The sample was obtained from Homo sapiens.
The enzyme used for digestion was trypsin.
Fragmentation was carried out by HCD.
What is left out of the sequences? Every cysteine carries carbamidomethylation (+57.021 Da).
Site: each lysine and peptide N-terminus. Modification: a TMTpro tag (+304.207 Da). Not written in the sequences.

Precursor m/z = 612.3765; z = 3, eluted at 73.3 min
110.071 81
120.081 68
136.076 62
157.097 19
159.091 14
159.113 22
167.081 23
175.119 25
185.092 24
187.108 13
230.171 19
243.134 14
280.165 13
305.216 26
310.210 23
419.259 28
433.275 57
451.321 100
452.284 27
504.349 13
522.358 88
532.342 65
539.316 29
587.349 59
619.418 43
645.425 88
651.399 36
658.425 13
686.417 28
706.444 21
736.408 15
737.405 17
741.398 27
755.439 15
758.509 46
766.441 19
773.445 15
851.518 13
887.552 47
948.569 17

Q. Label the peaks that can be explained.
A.
mz,ion
451.321,y1 +K
522.358,y2 +A
651.399,y3 +E
851.518,y5 +SL
948.569,y6 +P
419.259,b1 +N
532.342,b2 +L
645.425,b3 +L
758.509,b4 +L
887.552,b5 +E
504.349,a2
157.097,int(PS-CO)
167.081,int(PS-H2O)
185.092,int(PS)
243.134,int(LE)
305.216,whole tag

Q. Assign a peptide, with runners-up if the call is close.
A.
1) NLLLEPSLEAK: very high
Probable second peptide in the scan: GAPGVSVDMNITYMSPAK (4+, m/z 612.33): b2 433.275, b4 587.349, b5 686.417, y4 706.444, b6 773.445